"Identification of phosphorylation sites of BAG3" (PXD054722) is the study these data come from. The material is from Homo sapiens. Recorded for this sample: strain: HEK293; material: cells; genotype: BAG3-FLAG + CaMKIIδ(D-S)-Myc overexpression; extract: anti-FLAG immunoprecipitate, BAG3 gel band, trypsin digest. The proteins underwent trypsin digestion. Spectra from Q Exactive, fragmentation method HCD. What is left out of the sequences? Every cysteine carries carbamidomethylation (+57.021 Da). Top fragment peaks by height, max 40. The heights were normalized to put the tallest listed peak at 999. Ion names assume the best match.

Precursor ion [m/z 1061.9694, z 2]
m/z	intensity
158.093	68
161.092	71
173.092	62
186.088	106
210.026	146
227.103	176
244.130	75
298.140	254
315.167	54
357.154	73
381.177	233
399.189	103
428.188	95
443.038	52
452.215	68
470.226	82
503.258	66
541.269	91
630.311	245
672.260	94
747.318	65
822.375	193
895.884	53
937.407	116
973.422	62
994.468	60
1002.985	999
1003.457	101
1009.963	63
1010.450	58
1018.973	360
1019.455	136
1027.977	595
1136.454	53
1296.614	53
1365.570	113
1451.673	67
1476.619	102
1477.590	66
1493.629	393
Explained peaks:
161.092 y2
630.311 y7
1451.673 y14
186.088 b2
357.154 b4
428.188 b5
672.260 b7
1136.454 b11
1365.570 b13
1493.629 b14
747.318 b14(2+)
895.884 b17(2+)
315.167 y4-18
937.407 b18-18(2+)
973.422 b19-17(2+)
158.093 a2
244.130 int ATA
298.140 int PEA
399.189 int PEAT
470.226 int PEATA
Call: NAGNAEDPHTETQQPEATAAA - good
Error: +2.0 ppm
Intensity explained: 38%
From protein: BAG family molecular chaperone regulator 3 (BAG3, O95817)
Position in protein: 538-558
Residues whose order the peaks leave open: N1-A2, G3-N4, E6-D7, P8-E11, T12-Q13, P15-A17, T18-A19